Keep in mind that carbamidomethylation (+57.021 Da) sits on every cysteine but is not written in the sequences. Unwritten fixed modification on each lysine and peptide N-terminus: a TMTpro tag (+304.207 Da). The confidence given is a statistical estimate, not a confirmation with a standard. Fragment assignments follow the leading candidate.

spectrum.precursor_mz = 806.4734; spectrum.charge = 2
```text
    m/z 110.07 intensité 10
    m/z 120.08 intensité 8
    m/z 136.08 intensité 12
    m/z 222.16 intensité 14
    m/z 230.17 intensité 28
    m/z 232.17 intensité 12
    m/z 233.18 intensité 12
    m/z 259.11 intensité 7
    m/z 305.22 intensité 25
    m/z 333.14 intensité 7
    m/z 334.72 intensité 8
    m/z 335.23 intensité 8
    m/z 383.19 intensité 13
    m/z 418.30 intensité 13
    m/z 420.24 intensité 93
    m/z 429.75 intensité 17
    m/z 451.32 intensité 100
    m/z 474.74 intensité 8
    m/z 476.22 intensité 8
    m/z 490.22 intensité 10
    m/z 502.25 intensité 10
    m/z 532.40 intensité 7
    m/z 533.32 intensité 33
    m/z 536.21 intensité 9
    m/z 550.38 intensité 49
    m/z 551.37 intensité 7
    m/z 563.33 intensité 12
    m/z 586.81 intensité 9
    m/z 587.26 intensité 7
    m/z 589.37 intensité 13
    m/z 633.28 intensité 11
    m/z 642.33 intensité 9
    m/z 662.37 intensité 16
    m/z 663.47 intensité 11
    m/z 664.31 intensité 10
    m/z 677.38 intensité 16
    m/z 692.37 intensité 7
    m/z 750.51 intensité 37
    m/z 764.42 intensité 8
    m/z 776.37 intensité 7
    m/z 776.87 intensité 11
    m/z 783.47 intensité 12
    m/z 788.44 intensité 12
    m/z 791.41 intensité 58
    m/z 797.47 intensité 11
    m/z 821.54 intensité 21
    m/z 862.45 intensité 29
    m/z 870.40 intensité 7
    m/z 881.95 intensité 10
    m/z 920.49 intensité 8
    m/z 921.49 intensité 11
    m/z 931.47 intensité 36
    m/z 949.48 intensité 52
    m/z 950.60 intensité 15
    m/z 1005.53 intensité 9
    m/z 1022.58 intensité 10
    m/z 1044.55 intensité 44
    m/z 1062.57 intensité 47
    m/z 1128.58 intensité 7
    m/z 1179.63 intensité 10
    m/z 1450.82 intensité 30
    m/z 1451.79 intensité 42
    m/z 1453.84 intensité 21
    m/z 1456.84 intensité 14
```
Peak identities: y1 451.32; b1 420.24; b4 791.41; b6 949.48; y2 550.38; b7 1062.57; b7-H2O 1044.55; y4 750.51; b6-H2O 931.47; b2 533.32; b5 862.45; tag ion 305.22; y5 821.54; b3 662.37; y6 950.60; precursor-H2O 2+ 797.47; y3 663.47
Peptide call: DIEEASLVK
Reliability: almost certain
PTMs: only the fixed ones | Calculated monoisotopic mass: 1610.9376 Da | Matched intensity: 55% | Backbone bonds with an ion: 8 of 8 | Order taken from the database: none

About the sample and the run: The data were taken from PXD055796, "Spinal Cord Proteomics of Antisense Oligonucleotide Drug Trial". Sample origin: Homo sapiens. The sample: run type: fraction series; material: spinal cord tissue; extract: high-pH reversed-phase peptide fraction; fraction: 62. For digestion, trypsin was used. Fragmentation: HCD; instrument: Orbitrap Astral.